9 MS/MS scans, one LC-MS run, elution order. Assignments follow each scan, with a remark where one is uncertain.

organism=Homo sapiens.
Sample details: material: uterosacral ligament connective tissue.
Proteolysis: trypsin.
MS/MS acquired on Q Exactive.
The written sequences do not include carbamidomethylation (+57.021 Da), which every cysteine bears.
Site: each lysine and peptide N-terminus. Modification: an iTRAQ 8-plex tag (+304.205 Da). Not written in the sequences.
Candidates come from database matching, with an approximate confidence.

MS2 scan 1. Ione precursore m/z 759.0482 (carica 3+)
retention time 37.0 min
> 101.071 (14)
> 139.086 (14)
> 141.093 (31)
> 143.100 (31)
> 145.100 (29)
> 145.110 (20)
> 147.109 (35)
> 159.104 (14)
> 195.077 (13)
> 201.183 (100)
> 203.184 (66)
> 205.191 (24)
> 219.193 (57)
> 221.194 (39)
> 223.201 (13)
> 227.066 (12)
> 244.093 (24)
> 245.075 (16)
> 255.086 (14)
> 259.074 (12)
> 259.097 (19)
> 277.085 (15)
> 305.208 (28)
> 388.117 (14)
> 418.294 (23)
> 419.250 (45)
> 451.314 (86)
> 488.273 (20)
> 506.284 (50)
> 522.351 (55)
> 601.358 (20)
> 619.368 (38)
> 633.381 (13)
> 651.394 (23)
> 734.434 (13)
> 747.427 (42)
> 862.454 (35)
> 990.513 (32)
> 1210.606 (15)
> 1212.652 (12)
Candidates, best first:
1. NSLQDQLDEEM[Oxidation]EAK selected as M+1 (0.99)
Formula: C80[13C]14H156N24[15N]2O36S; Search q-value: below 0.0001; Protein: Myosin-11 (MYH11, P35749); Organism: Homo sapiens; Observed mass: 2274.123 Da (M+1 peak)
Annotated peaks: [(101.071, "imm. Q"), (305.208, "intact tag"), (419.250, "b1"), (451.314, "y1"), (488.273, "b2-H2O"), (506.284, "b2"), (522.351, "y2"), (601.358, "b3-H2O"), (619.368, "b3"), (633.381, "y3-H2O"), (651.394, "y3"), (734.434, "y4-CH4SO"), (747.427, "b4"), (862.454, "b5"), (990.513, "b6")]

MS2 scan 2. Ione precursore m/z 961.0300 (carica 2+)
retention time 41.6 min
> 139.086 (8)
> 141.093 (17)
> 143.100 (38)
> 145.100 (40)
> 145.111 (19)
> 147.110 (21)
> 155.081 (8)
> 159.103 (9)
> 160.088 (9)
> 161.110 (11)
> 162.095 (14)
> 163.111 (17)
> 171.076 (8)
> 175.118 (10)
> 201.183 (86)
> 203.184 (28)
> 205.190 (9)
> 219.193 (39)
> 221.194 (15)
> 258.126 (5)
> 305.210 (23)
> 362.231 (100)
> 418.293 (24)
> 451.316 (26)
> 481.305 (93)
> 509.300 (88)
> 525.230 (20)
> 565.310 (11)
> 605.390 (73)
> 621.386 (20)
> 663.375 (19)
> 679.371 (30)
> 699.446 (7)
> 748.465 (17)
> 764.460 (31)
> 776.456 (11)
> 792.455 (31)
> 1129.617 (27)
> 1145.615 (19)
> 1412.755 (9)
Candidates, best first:
1. GFP[Oxidation]GLPGPSGEPGK (0.35)
Observed mass: 1920.045 Da
Annotated peaks: [(155.081, "internal PG"), (171.076, "internal P[Oxidation]G"), (305.210, "intact tag"), (362.231, "b1"), (451.316, "y1"), (481.305, "a2"), (509.300, "b2"), (525.230, "internal PGPSGE"), (565.310, "y9++"), (605.390, "y3"), (679.371, "b4"), (764.460, "a5"), (792.455, "b5"), (1129.617, "y9"), (1412.755, "y12")]

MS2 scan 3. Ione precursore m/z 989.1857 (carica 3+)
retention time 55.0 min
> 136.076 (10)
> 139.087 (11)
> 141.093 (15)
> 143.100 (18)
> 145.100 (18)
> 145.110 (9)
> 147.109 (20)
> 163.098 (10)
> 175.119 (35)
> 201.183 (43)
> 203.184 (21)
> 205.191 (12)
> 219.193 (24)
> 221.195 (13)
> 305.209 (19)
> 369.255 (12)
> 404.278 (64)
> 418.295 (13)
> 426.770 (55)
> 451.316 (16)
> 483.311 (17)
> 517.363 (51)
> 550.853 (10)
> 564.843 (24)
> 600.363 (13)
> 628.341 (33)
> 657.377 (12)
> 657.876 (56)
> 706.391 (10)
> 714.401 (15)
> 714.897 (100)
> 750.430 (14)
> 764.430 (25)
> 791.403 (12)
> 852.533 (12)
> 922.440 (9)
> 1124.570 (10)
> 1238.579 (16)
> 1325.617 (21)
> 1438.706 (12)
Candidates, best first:
1. KDLYAN[Deamidated]NVLSGGTTMYPGIADR (0.85)
2. KDLYANN[Deamidated]VLSGGTTMYPGIADR (0.15)
Positional isomers that this scan does not fully resolve.
Formula: C116[13C]14H209N33[15N]2O41S; Observed mass: 2964.535 Da
Annotated peaks under the best match: [(136.076, "imm. Y"), (175.119, "y1"), (305.209, "intact tag"), (369.255, "b1++"), (426.770, "b2++"), (483.311, "b3++"), (564.843, "b4++"), (600.363, "b5++"), (628.341, "y6"), (657.876, "b6++"), (706.391, "b7-NH3++"), (714.897, "b7++"), (764.430, "b8++"), (791.403, "y7"), (852.533, "b2"), (922.440, "y8"), (1238.579, "y12"), (1325.617, "y13"), (1438.706, "y14")]

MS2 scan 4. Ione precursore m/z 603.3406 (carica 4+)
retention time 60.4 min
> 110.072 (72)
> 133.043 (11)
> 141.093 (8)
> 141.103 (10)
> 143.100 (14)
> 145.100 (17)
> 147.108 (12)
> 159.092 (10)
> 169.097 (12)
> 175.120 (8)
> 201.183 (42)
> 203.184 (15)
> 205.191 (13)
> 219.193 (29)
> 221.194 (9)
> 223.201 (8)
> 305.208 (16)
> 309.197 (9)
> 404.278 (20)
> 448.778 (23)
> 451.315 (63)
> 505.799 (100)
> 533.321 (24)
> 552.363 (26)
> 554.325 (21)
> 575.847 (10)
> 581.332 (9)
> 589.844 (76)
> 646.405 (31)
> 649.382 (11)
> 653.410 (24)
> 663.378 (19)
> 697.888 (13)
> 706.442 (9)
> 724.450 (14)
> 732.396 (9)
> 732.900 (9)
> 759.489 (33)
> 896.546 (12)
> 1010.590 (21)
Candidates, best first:
1. VELLHNPAFCSLATTK selected as M+1 (0.99)
Formula: C94[13C]14H177N27[15N]2O30S; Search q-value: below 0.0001; Protein: Complement C3 (C3, P01024); Organism: Homo sapiens; Observed mass: 2409.333 Da (M+1 peak)
Annotated peaks: [(110.072, "imm. H"), (133.043, "imm. C(cam)"), (141.103, "internal PA-CO"), (169.097, "internal PA"), (404.278, "b1"), (448.778, "b5++"), (451.315, "y1"), (505.799, "b6++"), (533.321, "b2"), (552.363, "y2"), (554.325, "b7++"), (581.332, "b8-NH3++"), (589.844, "b8++"), (646.405, "b3"), (653.410, "y3"), (663.378, "b9++"), (706.442, "y4-H2O"), (724.450, "y4"), (759.489, "b4"), (896.546, "b5"), (1010.590, "b6")]

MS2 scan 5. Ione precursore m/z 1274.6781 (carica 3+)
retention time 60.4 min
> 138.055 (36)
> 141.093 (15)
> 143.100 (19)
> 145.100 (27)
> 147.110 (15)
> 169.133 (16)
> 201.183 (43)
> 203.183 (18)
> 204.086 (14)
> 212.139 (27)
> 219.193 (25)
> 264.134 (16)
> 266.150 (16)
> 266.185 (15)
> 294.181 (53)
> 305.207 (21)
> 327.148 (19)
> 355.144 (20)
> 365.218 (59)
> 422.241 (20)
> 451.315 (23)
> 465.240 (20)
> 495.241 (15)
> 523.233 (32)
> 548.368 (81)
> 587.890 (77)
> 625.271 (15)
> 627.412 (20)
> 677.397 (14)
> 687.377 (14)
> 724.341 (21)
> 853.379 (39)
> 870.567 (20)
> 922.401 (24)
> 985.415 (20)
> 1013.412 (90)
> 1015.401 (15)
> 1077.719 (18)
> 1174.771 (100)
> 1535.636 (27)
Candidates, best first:
1. CCVECPPCPAPPVAGPSVFLFPPKPK selected as M+1 (0.90)
Formula: C153[13C]21H274N41[15N]3O43S4; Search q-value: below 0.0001; Protein: Immunoglobulin heavy constant gamma 2 (IGHG2, P01859); Organism: Homo sapiens; Observed mass: 3821.012 Da (M+1 peak)
Annotated peaks: [(266.150, "internal PAP"), (294.181, "internal PPV"), (355.144, "internal CPP"), (365.218, "internal APPV"), (422.241, "internal PPVAG"), (451.315, "y1"), (465.240, "b1"), (523.233, "internal PPCPA"), (548.368, "y2"), (587.890, "y5++"), (625.271, "b2"), (627.412, "internal PPK"), (724.341, "b3"), (853.379, "b4"), (985.415, "a5"), (1013.412, "b5"), (1077.719, "y4"), (1174.771, "y5"), (1535.636, "b10")]

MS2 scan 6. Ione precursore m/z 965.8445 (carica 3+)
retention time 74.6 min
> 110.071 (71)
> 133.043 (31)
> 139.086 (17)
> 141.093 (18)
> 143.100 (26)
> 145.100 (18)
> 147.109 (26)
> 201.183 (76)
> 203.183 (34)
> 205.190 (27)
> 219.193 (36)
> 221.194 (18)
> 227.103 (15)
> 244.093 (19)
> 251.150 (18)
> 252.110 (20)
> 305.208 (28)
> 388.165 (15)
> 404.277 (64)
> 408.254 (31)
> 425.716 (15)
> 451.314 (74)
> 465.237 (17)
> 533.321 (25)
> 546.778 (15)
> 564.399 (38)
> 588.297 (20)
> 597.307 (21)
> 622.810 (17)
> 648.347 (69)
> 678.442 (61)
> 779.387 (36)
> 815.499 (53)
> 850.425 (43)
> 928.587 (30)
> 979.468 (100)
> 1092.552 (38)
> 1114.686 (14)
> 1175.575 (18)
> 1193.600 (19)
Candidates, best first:
1. VEDMAELTCLNEASVLHNLK selected as M+1 (0.95)
Formula: C110[13C]14H208N32[15N]2O40S2; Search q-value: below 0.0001; Observed mass: 2894.512 Da (M+1 peak)
Annotated peaks: [(110.071, "imm. H"), (133.043, "imm. C(cam)"), (244.093, "internal NE"), (251.150, "internal LH"), (252.110, "internal HN"), (388.165, "internal CLN"), (404.277, "b1"), (408.254, "y4++"), (451.314, "y1"), (533.321, "b2"), (564.399, "y2"), (648.347, "b3"), (678.442, "y3"), (779.387, "b4"), (815.499, "y4"), (850.425, "b5"), (928.587, "y5"), (979.468, "b6"), (1092.552, "b7"), (1114.686, "y7"), (1175.575, "b8-H2O"), (1193.600, "b8")]

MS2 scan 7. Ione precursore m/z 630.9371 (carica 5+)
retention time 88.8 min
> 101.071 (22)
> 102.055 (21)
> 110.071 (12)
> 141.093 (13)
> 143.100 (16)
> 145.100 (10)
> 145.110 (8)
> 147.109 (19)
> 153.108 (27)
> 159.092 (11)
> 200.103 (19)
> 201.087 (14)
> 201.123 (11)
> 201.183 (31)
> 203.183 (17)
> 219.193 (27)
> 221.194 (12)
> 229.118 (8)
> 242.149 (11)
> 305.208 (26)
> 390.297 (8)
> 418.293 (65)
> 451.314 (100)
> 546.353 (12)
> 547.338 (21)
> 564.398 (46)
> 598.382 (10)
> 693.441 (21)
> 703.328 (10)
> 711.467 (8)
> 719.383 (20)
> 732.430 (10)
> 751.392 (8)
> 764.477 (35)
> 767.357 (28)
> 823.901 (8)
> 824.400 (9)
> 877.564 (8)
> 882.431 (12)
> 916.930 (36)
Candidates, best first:
1. LEGDASDFHEQIADLQAQIAELK selected as M+1 (0.98)
Formula: C124[13C]14H221N35[15N]2O46; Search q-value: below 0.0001; Protein: Myosin-11 (MYH11, P35749); Organism: Homo sapiens; Observed mass: 3149.649 Da (M+1 peak)
Annotated peaks: [(101.071, "imm. Q"), (102.055, "imm. E"), (110.071, "imm. H"), (200.103, "internal QA"), (201.087, "internal AE"), (201.123, "internal DL-CO"), (229.118, "internal DL"), (242.149, "internal QI"), (305.208, "intact tag"), (390.297, "a1"), (418.293, "b1"), (451.314, "y1"), (547.338, "b2"), (564.398, "y2"), (693.441, "y3"), (703.328, "b10++"), (719.383, "b4"), (764.477, "y4"), (767.357, "b11++"), (823.901, "b12++"), (824.400, "b12++ 13C"), (877.564, "y5"), (916.930, "b14++")]

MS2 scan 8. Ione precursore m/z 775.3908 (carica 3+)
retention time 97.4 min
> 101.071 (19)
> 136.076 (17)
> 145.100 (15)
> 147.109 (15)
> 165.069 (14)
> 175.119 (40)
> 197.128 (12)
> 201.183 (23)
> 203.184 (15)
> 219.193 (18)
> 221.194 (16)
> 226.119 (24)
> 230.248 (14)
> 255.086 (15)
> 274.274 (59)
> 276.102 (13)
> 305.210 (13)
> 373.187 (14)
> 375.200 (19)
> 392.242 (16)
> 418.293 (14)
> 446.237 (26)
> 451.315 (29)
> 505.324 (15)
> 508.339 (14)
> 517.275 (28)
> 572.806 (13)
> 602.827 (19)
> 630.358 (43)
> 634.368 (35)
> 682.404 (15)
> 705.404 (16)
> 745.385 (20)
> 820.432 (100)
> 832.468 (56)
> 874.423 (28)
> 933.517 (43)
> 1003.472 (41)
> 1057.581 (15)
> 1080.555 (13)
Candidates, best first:
1. SLEADLM[Oxidation]QLQ[Deamidated]EDLAAAER (0.95)
Formula: C90[13C]7H162N25[15N]O37S; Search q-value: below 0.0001; Protein: Myosin-11 (MYH11, P35749); Organism: Homo sapiens; Observed mass: 2323.151 Da
Annotated peaks: [(101.071, "imm. Q"), (175.119, "y1"), (276.102, "internal M[Oxidation]Q"), (375.200, "y3"), (392.242, "b1"), (446.237, "y4"), (505.324, "b2"), (517.275, "y5"), (630.358, "y6"), (634.368, "b3"), (705.404, "b4"), (745.385, "y7"), (820.432, "b5"), (874.423, "y8"), (933.517, "b6"), (1003.472, "y9"), (1080.555, "b7")]

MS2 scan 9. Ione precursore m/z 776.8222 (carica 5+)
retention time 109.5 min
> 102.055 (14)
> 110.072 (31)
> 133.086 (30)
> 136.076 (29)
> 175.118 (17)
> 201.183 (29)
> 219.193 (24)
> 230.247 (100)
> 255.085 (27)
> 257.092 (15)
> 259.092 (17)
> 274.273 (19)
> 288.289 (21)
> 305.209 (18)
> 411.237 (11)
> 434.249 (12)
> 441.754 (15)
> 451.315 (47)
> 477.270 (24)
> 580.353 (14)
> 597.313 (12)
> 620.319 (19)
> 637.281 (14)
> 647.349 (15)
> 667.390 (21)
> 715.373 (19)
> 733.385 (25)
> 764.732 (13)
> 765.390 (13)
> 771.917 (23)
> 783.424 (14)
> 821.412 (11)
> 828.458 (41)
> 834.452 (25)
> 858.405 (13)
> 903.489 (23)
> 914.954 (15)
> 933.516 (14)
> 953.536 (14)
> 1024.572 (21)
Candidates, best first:
1. SGNTFRPEVHLLPPPSEELALNELVTLTCLAR selected as M+2 (0.85)
Formula: C165[13C]7H281N46[15N]O52S; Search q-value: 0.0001; Observed mass: 3879.075 Da (M+2 peak)
Annotated peaks: [(102.055, "imm. E"), (110.072, "imm. H"), (175.118, "y1"), (305.209, "intact tag"), (597.313, "b8++"), (620.319, "y5"), (637.281, "internal PPPSEE"), (715.373, "b10++"), (764.732, "b18+++"), (771.917, "b11++"), (828.458, "b12++"), (834.452, "y7"), (933.516, "y8")]